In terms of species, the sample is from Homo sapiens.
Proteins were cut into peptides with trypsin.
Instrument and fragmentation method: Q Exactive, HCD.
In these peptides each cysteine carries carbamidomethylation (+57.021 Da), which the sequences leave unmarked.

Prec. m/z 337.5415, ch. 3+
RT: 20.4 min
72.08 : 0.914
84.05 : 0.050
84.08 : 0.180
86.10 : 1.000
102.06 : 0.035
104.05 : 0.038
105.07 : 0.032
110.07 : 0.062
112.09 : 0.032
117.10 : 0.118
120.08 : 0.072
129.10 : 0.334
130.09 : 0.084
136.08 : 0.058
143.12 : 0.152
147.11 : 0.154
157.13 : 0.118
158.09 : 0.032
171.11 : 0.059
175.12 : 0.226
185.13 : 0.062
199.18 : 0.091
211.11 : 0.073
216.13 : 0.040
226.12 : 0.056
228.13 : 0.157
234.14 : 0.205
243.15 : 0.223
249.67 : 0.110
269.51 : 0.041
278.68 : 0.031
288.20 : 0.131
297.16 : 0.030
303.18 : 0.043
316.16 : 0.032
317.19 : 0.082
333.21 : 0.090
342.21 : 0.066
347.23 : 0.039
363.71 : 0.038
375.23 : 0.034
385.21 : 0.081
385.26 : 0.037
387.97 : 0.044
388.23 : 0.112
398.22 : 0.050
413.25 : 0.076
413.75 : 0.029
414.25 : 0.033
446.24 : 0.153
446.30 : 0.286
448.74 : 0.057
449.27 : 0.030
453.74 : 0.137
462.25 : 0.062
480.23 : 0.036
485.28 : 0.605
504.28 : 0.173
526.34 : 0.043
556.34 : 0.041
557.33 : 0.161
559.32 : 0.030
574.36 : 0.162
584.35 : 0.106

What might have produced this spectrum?
LANKVPAAAR
Match confidence: near certain

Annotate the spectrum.
imm V 72.08 | imm K-NH3 84.08 | imm L/I 86.10 | imm R-NH3 112.09 | a2 157.13 | y1-NH3 158.09 | y1 175.12 | b2 185.13 | y5(2+) 243.15 | y3 317.19 | internal NKV 342.21 | y4 388.23 | y8(2+) 413.75 | y9(2+) 449.27 | y5 485.28 | b5 526.34 | y6 584.35

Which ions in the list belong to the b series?
b2 and b5.